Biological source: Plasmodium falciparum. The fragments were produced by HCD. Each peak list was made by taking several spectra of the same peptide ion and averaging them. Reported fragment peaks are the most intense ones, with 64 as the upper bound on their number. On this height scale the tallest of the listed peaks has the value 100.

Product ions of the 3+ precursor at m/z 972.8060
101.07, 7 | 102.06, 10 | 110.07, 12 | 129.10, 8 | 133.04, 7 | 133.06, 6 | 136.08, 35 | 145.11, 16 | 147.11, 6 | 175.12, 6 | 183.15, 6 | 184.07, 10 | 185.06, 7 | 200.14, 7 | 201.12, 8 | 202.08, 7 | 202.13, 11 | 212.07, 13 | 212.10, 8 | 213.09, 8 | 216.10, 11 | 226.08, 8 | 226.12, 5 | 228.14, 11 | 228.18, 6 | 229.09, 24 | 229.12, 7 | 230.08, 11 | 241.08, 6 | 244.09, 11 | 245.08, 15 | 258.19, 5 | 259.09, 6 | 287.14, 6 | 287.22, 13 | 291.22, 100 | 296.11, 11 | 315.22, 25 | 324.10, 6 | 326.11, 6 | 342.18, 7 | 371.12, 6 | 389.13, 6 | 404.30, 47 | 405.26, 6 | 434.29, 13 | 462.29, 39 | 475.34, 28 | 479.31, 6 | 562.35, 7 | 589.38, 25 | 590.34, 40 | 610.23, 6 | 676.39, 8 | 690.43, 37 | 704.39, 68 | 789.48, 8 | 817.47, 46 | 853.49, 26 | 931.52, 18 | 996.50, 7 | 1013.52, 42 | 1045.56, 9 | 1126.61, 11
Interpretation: [iTRAQ4plex]-GIFQNINNNNEGSDEIC[Carbamidomethyl]YTNALK[iTRAQ4plex]
Confidence: 99%
PTMs: an iTRAQ 4-plex tag on the N-terminus, carbamidomethylation on C17 and an iTRAQ 4-plex tag on K23
Chemical formula: C118[13C]6H194N34[15N]2O43S
Intensity explained: 82%
Cleavages seen: 16 of 22
Protein: Protein SEY1 homolog (SEY1, Q8ILT5)
Position in protein: 667-689
Protein's organism: Plasmodium falciparum
Stretches of unproven order: N9-E15
Labelled peaks: immonium Q = 101.07 | immonium E = 102.06 | immonium C(cam) = 133.04 | immonium Y = 136.08 | cleaved tag = 145.11 | int. NI-CO = 200.14 | b1 = 202.13 | int. TN = 216.10 | int. NE-H2O = 226.08 | int. NI = 228.14 | int. NN = 229.09 | int. NE = 244.09 | int. DE = 245.08 | int. TNA = 287.14 | a2 = 287.22 | y1 = 291.22 | int. C[Carbamidomethyl]Y-CO = 296.11 | b2 = 315.22 | int. C[Carbamidomethyl]Y = 324.10 | int. NIN = 342.18 | int. EGSD = 389.13 | y2 = 404.30 | a3 = 434.29 | b3 = 462.29 | y3 = 475.34 | a4 = 562.35 | y4 = 589.38 | b4 = 590.34 | a5 = 676.39 | y5 = 690.43 | b5 = 704.39 | a6 = 789.48 | b6 = 817.47 | y6 = 853.49 | b7 = 931.52 | y7-NH3 = 996.50 | y7 = 1013.52 | b8 = 1045.56 | y8 = 1126.61